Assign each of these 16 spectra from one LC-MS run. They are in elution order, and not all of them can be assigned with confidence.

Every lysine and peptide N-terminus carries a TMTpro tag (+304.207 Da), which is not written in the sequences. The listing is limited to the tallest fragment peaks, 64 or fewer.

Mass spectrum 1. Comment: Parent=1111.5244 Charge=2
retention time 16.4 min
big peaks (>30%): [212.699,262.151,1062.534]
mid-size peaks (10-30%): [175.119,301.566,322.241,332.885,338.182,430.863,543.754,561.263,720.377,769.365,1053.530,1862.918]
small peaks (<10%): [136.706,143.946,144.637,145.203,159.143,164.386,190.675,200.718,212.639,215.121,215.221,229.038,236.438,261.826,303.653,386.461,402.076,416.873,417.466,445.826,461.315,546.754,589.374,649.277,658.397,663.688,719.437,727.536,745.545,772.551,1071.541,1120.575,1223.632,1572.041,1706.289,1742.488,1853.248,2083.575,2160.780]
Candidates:
1. RQSSGSTTNVAST(+79.97)PSDSR | toss-up, 50%
2. RQSSGSTTNVAS(+79.97)TPSDSR | long shot, 20%
3. RQS(+79.97)SGSTTNVASTPSDSR | long shot, 10%
Observed mass: 2221.034 Da
Ion assignments (top candidate):
ion	m/z
y1	175.119
y2	262.151
b1	461.315
y5	561.263
b2	589.374
y12-H2O++	649.277
b3-H2O	658.397
precursor-H3PO4++	1062.534
b9	1223.632
b16-H3PO4	1862.918

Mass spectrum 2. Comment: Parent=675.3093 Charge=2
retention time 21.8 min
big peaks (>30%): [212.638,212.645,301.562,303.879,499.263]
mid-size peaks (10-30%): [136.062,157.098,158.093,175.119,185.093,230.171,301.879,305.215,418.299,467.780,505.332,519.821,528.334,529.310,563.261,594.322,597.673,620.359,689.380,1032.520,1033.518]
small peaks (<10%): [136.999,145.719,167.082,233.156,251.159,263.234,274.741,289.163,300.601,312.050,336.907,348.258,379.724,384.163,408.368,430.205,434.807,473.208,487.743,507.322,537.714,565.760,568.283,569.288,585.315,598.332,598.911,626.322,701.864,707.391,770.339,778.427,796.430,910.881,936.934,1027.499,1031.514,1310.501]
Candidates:
1. LSDS(+79.97)PSM(+15.99)GR | likely, 75%
2. LSDSPS(+79.97)M(+15.99)GR | long shot, 15%
Protein: Protocadherin 7 (Pcdh7, A0A0A6YY83)
Observed mass: 1348.604 Da
Ion assignments (top candidate):
ion	m/z
y1-NH3	158.093
y1	175.119
intact tag	305.215
b1	418.299
y5-CH4SO	499.263
b2	505.332
y5	563.261
b3	620.359
precursor-H3PO4++	626.322
b4-H3PO4	689.380

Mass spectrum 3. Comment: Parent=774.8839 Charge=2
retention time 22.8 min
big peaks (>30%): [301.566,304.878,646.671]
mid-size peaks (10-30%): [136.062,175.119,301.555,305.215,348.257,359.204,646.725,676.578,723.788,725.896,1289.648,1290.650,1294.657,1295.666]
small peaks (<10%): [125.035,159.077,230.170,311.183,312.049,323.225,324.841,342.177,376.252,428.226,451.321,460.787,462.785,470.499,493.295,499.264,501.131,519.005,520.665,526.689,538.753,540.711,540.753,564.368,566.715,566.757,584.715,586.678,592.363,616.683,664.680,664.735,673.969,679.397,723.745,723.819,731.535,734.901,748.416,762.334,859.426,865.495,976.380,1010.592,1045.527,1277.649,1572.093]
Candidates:
1. TSVSSVSAS(+79.97)PSR | near certain, 98%
Modifications: phosphorylation on S9
Protein: Neurofilament heavy polypeptide (Nefh, P19246)
Observed mass: 1547.753 Da
Ion assignments:
ion	m/z
y1	175.119
intact tag	305.215
y3-NH3	342.177
y3	359.204
y4-H3PO4	428.226
b2	493.295
y5-H3PO4	499.264
a3	564.368
b3	592.363
b4	679.397
precursor-H3PO4++	725.896
b5-H2O	748.416
y9-H3PO4	859.426
b6	865.495
y11-H3PO4	1045.527

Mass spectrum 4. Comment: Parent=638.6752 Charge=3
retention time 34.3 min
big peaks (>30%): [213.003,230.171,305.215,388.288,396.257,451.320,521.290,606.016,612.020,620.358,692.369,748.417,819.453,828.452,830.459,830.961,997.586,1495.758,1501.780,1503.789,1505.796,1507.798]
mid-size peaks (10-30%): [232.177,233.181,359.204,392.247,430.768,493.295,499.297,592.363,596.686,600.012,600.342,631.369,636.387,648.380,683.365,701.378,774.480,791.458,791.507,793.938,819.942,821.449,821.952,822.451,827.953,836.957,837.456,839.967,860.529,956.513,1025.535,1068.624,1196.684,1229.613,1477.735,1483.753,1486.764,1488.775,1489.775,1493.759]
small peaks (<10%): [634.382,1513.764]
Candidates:
1. SEVQAHS(+79.97)PSRK | near certain, 99%
Modifications: phosphorylation on S7
Protein: Microtubule-associated protein 2 (Map2, P20357)
Observed mass: 1913.004 Da
Ion assignments:
ion	m/z
intact tag	305.215
b1	392.247
y4++	396.257
y5-H3PO4++	430.768
y1	451.320
a2	493.295
y6-H3PO4++	499.297
b2	521.290
a3	592.363
precursor-H3PO4+++	606.016
b3	620.358
y9-H3PO4++	648.380
b10-H3PO4++	683.365
b4	748.417
y4-NH3	774.480
a5	791.458
y4	791.507
b5	819.453
y5-H3PO4	860.529
b6	956.513
y6-H3PO4	997.586
b7-H3PO4	1025.535
y7-H3PO4	1068.624
y8-H3PO4	1196.684

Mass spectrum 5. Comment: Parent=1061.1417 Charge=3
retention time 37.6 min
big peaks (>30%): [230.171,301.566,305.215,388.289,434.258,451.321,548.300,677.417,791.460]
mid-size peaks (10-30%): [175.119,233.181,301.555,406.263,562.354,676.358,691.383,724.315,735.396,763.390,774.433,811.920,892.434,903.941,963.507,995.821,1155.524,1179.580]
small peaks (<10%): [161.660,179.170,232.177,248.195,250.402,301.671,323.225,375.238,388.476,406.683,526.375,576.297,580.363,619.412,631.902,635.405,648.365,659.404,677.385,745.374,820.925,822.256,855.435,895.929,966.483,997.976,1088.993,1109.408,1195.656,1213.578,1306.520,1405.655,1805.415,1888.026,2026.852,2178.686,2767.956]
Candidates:
1. ENQSEGKGS(+79.97)DS(+79.97)DSEGDNPEK | likely, 70%
2. ENQSEGKGS(+79.97)DSDS(+79.97)EGDNPEK | long shot, 20%
3. ENQSEGKGSDS(+79.97)DS(+79.97)EGDNPEK | long shot, 10%
Protein: Vacuolar protein sorting-associated protein 4A (Vps4a, Q8VEJ9)
Observed mass: 3180.403 Da
Ion assignments (top candidate):
ion	m/z
intact tag	305.215
a1	406.263
b1	434.258
y1	451.321
b2	548.300
y2-H2O	562.354
y2	580.363
a3	648.365
y3-H2O	659.404
b3	676.358
y3	677.417
b7++	691.383
a4	735.396
b4-H2O	745.374
b4	763.390
y4-NH3	774.433
y4	791.460
b10-H3PO4++	811.920
b5	892.434
y6	963.507
y8	1179.580

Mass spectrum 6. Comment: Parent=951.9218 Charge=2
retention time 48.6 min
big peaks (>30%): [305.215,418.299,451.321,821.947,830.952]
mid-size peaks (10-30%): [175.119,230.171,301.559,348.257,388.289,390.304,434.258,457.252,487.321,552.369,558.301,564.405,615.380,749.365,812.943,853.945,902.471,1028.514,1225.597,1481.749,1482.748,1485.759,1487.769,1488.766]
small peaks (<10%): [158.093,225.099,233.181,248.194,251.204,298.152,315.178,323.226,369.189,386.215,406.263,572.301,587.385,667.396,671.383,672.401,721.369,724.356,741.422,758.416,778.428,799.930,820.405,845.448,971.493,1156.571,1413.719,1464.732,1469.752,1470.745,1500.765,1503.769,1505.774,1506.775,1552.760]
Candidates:
1. LS(+79.97)QGS(+79.97)GSSITAAGM(+15.99)R | long shot, 35%
2. LS(+79.97)QGSGS(+79.97)SITAAGM(+15.99)R | long shot, 25%
3. LS(+79.97)QGSGSS(+79.97)ITAAGM(+15.99)R | long shot, 20%
4. LS(+79.97)QGSGSSIT(+79.97)AAGM(+15.99)R | long shot, 5%
Protein: Ras/Rap GTPase-activating protein SynGAP (Syngap1, F6SEU4)
Observed mass: 1901.829 Da
Ion assignments (top candidate):
ion	m/z
y1-NH3	158.093
y1	175.119
intact tag	305.215
y3-CH4SO	315.178
y4-CH4SO	386.215
a1	390.304
b1	418.299
y5-CH4SO	457.252
b2-H3PO4	487.321
y6-CH4SO	558.301
b3-H3PO4	615.380
y7-CH4SO	671.383
b4-H3PO4	672.401
y8-CH4SO	758.416
y9-CH4SO	845.448
y10-CH4SO	902.471

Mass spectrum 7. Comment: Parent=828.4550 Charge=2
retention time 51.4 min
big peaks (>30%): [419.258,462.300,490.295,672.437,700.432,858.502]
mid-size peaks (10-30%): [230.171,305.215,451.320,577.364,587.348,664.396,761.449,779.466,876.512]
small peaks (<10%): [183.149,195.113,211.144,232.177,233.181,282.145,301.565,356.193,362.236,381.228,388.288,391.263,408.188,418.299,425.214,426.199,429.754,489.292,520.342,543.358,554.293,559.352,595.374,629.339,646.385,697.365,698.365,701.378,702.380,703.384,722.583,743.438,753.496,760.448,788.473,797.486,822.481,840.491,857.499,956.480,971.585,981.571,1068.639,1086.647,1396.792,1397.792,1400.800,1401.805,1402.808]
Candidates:
1. GGAPLPPSGS(+79.97)K | very likely, 95%
2. GGAPLPPS(+79.97)GSK | long shot, 5%
Modifications: phosphorylation on S10
Protein: Vesicular inhibitory amino acid transporter (Slc32a1, O35633)
Observed mass: 1654.895 Da
Ion assignments (top candidate):
ion	m/z
internal PL-CO	183.149
internal PP	195.113
internal PL	211.144
internal PPS	282.145
intact tag	305.215
b1	362.236
y5-H3PO4++	381.228
a2	391.263
b2	419.258
y6-H3PO4++	429.754
y1	451.320
a3	462.300
b3	490.295
y2-H3PO4	520.342
a4	559.352
y3-H3PO4	577.364
b4	587.348
y4-H3PO4	664.396
a5	672.437
b5	700.432
y5-H3PO4	761.449
precursor-H3PO4++	779.466
b6	797.486
y6-H3PO4	858.502
y6	956.480
y7-H3PO4	971.585
b8	981.571
y8-H3PO4	1068.639

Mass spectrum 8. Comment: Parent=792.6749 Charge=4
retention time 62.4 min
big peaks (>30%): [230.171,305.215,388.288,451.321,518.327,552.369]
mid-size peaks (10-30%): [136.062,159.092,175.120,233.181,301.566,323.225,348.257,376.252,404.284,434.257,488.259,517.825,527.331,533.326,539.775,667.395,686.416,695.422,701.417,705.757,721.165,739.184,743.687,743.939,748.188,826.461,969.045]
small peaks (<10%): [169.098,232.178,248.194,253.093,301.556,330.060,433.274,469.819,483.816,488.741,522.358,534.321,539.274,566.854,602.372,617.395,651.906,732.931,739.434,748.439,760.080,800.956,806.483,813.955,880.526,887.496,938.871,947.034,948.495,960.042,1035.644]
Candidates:
1. AGTKS(+79.97)PAVS(+79.97)PSKTSEDTK | toss-up, 45%
2. AGTKS(+79.97)PAVSPSKTS(+79.97)EDTK | long shot, 20%
3. AGTKS(+79.97)PAVSPSKT(+79.97)SEDTK | long shot, 15%
4. AGTKS(+79.97)PAVSPS(+79.97)KTSEDTK | long shot, 15%
Protein: Beta-adducin (Add2, Q9QYB8)
Observed mass: 3166.670 Da
Ion assignments (top candidate):
ion	m/z
intact tag	305.215
a1	348.257
b1	376.252
b2	433.274
y1	451.321
b4++	483.816
b5-H3PO4++	518.327
b3	534.321
y2	552.369
b6-H3PO4++	566.854
b7-H3PO4++	602.372
internal PSK	617.395
b8-H3PO4++	651.906
y3	667.395
y9++	800.956
y13-H3PO4++	969.045
b5-H3PO4	1035.644

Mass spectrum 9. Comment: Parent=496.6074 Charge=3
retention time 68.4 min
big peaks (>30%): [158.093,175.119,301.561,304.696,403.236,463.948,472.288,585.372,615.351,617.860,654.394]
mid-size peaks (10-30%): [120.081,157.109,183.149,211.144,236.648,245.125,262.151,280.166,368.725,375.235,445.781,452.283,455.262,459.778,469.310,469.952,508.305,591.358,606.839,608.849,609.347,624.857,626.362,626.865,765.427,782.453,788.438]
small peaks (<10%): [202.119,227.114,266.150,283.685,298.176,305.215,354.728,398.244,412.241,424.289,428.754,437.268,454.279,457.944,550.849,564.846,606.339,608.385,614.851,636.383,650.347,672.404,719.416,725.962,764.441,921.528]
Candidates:
1. FRQS(+79.97)LPLSR | near certain, 99%
Modifications: phosphorylation on S4
Protein: SRC kinase signaling inhibitor 1 (Srcin1, Q9QWI6)
Observed mass: 1486.800 Da
Ion assignments:
ion	m/z
imm(F)	120.081
y1-H2O	157.109
y1-NH3	158.093
y1	175.119
internal LP-CO	183.149
internal LP	211.144
y4++	236.648
y2-NH3	245.125
y2	262.151
internal PLS-H2O	280.166
internal PLS	298.176
b2++	304.696
intact tag	305.215
b3++	368.725
y3	375.235
b4-H3PO4++	403.236
a1	424.289
b1	452.283
y4-H2O	454.279
y4-NH3	455.262
b5-H3PO4++	459.778
precursor-H3PO4+++	463.948
y4	472.288
b6-H3PO4++	508.305
b7-H3PO4++	564.846
y5	585.372
b2-NH3	591.358
b2	608.385
y6-H3PO4	654.394
b3-NH3	719.416
y7-H3PO4	782.453

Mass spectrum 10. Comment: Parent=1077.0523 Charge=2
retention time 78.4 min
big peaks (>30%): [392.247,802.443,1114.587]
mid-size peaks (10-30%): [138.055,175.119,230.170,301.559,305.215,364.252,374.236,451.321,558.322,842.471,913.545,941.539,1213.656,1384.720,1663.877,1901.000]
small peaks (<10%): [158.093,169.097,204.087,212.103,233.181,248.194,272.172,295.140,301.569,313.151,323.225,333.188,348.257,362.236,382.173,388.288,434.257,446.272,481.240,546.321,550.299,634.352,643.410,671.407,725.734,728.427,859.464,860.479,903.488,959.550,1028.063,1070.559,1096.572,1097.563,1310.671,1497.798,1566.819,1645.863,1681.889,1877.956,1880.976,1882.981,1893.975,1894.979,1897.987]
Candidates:
1. SPS(+79.97)LGNVPNTPASTISAR | very likely, 90%
2. S(+79.97)PSLGNVPNTPASTISAR | long shot, 10%
Modifications: phosphorylation on S3
Protein: Centrosomal protein of 170 kDa protein B (Cep170b, Q80U49)
Observed mass: 2152.090 Da
Ion assignments (top candidate):
ion	m/z
y1-NH3	158.093
internal PA	169.097
y1	175.119
internal PN	212.103
internal PNT-H2O	295.140
intact tag	305.215
internal PNT	313.151
y3	333.188
a1	364.252
b1	392.247
y4	446.272
internal PNTPA	481.240
b3-H3PO4	558.322
y6	634.352
b4-H3PO4	671.407
b5-H3PO4	728.427
y8	802.443
b6-H3PO4	842.471
y9	903.488
b7-H3PO4	941.539
precursor-H3PO4++	1028.063
y11-H2O	1096.572
y11-NH3	1097.563
y11	1114.587
y12	1213.656
y13-NH3	1310.671
y14	1384.720
y15	1497.798
y16-H3PO4	1566.819
y17-H3PO4	1663.877

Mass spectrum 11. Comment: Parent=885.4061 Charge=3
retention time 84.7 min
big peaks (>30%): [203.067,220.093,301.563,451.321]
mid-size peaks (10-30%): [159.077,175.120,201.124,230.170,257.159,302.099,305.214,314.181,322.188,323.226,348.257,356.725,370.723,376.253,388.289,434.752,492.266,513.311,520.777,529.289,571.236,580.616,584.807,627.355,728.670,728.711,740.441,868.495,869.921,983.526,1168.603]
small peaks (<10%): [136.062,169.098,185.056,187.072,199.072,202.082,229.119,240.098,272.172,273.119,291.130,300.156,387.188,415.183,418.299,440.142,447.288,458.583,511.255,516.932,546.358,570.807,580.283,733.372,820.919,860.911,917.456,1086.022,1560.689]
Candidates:
1. AHNLQDGQLS(+79.97)DTGDLGEDIASN | very likely, 90%
2. AHNLQDGQLSDT(+79.97)GDLGEDIASN | long shot, 5%
Modifications: phosphorylation on S10
Protein: Kinesin-like protein KIF21A (Kif21a, Q9QXL2)
Observed mass: 2653.196 Da
Ion assignments (top candidate):
ion	m/z
internal TG	159.077
internal GE	187.072
internal DL-CO	201.124
y2-H2O	202.082
y2-NH3	203.067
y2	220.093
internal DL	229.119
b2++	257.159
y3-H2O	273.119
y3	291.130
internal LGE	300.156
internal GED	302.099
intact tag	305.214
b3++	314.181
a1	348.257
b4++	370.723
b1	376.253
y4-NH3	387.188
internal DLGE	415.183
b5++	434.752
b6++	492.266
b2	513.311
b7++	520.777
b8++	584.807
b3	627.355
b11-H3PO4++	733.372
b4	740.441
b5	868.495
b14-H3PO4++	869.921
b6	983.526
b8	1168.603

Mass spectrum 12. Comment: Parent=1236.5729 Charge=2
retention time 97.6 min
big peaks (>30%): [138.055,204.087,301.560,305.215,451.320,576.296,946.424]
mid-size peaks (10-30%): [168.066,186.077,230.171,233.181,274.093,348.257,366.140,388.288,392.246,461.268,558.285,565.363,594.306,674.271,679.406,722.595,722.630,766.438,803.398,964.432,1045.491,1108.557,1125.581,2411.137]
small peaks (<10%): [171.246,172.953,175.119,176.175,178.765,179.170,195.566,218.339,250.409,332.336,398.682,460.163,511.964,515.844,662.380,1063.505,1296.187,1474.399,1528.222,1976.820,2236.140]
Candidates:
1. SS(+79.97)DSWDVWGSGSASNNK | likely, 80%
2. SSDS(+79.97)WDVWGSGSASNNK | long shot, 10%
Protein: ADP-ribosylation factor GTPase-activating protein 1 (Arfgap1, Q9EPJ9)
Observed mass: 2471.131 Da
Ion assignments (top candidate):
ion	m/z
intact tag	305.215
b1	392.246
y1	451.320
b2-H3PO4	461.268
y2	565.363
b3-H3PO4	576.296
y3-NH3	662.380
b3	674.271
y3	679.406
y4	766.438
b6-H3PO4	964.432
b7-H3PO4	1063.505
y9-NH3	1108.557
y9	1125.581

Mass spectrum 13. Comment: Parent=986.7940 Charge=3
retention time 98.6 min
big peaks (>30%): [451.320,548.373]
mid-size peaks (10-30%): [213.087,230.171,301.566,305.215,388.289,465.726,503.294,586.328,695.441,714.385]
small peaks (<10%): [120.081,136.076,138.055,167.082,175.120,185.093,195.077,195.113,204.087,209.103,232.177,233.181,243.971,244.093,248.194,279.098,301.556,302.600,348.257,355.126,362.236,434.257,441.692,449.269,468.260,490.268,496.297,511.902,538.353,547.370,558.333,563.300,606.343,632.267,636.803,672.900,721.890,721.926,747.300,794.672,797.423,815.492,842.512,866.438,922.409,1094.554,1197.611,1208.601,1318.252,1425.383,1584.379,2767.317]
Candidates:
1. GSHQM(+15.99)S(+79.97)LDNPDYQQDFFPK | near certain, 99%
Modifications: oxidation on M5 and phosphorylation on S6
Protein: Epidermal growth factor receptor (Egfr, Q01279)
Observed mass: 2957.360 Da
Ion assignments:
ion	m/z
imm(F)	120.081
imm(Y)	136.076
internal PD-CO	185.093
internal PD	213.087
internal QD	244.093
internal DY	279.098
intact tag	305.215
b1	362.236
b2	449.269
y1	451.320
b6-H3PO4++	465.726
y2	548.373
a3	558.333
b3	586.328
internal PDYQQ	632.267
b9-H3PO4++	636.803
y3	695.441
b4	714.385
internal PDYQQD	747.300
b5-CH4SO	797.423
y4	842.512

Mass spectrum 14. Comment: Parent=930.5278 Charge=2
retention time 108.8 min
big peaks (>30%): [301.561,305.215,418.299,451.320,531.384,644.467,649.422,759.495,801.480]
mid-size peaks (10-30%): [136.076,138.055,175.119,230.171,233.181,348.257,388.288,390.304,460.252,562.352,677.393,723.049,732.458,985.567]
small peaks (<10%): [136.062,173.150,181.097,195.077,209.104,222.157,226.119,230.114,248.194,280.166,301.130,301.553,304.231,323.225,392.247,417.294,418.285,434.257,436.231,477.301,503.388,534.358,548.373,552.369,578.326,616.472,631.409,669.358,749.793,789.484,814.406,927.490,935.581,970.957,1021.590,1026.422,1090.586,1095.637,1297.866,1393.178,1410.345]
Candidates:
1. LLLDPSST(+79.97)PTK | very likely, 90%
2. LLLDPS(+79.97)STPTK | long shot, 5%
Modifications: phosphorylation on T8
Protein: Ragulator complex protein LAMTOR1 (Lamtor1, Q9CQ22)
Observed mass: 1859.041 Da
Ion assignments (top candidate):
ion	m/z
intact tag	305.215
a1	390.304
b1	418.299
y1	451.320
a2	503.388
b2	531.384
y2-H2O	534.358
y2	552.369
a3	616.472
y3-H2O	631.409
b3	644.467
y3	649.422
y4-H3PO4	732.458
b4	759.495

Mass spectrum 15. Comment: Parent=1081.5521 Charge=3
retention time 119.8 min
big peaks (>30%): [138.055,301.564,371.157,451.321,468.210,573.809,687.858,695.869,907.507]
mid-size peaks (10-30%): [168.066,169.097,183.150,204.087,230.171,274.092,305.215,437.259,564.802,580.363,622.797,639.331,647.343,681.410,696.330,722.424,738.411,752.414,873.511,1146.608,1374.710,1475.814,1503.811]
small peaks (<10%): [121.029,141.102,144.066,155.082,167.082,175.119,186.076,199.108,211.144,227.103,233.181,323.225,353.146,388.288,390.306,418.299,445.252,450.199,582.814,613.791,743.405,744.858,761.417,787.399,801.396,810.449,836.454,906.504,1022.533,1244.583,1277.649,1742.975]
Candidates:
1. LTRES(+79.97)GTDFPIPAVPPGTDPETEK | likely, 75%
2. LT(+79.97)RESGTDFPIPAVPPGTDPETEK | long shot, 20%
Protein: Septin-4 (Septin4, P28661)
Observed mass: 3241.634 Da
Ion assignments (top candidate):
ion	m/z
internal PA-CO	141.102
internal PG	155.082
internal PA	169.097
internal PI-CO	183.150
internal PE-CO	199.108
internal PI	211.144
internal PE	227.103
intact tag	305.215
internal PGTD	371.157
a1	390.306
b1	418.299
b5-H3PO4++	437.259
y5-H2O++	445.252
y1	451.321
internal PPGTD	468.210
b8-H3PO4++	573.809
y2	580.363
b8-H2O++	613.791
b8++	622.797
y9++	639.331
b9-H3PO4++	647.343
y3	681.410
y10++	687.858
b10-H3PO4++	695.869
b9++	696.330
b10++	744.858
b11-H3PO4++	752.414
b11++	801.396
y4	810.449
b13-H3PO4++	836.454
b5-H3PO4	873.511
y5	907.507
y6	1022.533
b8-H3PO4	1146.608
b8	1244.583
y9	1277.649
y10	1374.710
b11-H3PO4	1503.811

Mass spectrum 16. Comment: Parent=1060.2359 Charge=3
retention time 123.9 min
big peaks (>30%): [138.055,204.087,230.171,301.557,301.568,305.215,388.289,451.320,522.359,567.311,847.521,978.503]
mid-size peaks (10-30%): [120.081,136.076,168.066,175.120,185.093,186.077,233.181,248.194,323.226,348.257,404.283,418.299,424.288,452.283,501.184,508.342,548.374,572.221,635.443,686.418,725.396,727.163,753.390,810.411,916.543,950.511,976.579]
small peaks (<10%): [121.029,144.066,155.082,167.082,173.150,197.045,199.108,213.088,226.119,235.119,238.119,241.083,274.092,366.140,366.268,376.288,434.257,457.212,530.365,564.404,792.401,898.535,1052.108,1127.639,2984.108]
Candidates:
1. FDWGPAPPTTFKPNS(+79.97)PDLAK | near certain, 98%
Modifications: phosphorylation on S15
Protein: Protocadherin 9 (Pcdh9, F8VPK8)
Observed mass: 3177.686 Da
Ion assignments:
ion	m/z
imm(F)	120.081
internal GPA	226.119
intact tag	305.215
a1	424.288
y1	451.320
b1	452.283
y2	522.359
b2	567.311
y3	635.443
a3	725.396
b3	753.390
b4-H2O	792.401
b4	810.411
y5	847.521
y6-H3PO4	916.543
a6	950.511
internal PPTTFK	976.579
b6	978.503
y14-H3PO4++	1052.108
y8-H3PO4	1127.639

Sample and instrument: The sample was prepared from Mus musculus. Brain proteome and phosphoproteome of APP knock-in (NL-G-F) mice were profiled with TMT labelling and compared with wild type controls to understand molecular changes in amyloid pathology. Sample details: material: brain. The proteins underwent trypsin digestion. Spectra were acquired by HCD fragmentation; the instrument was Q Exactive HF.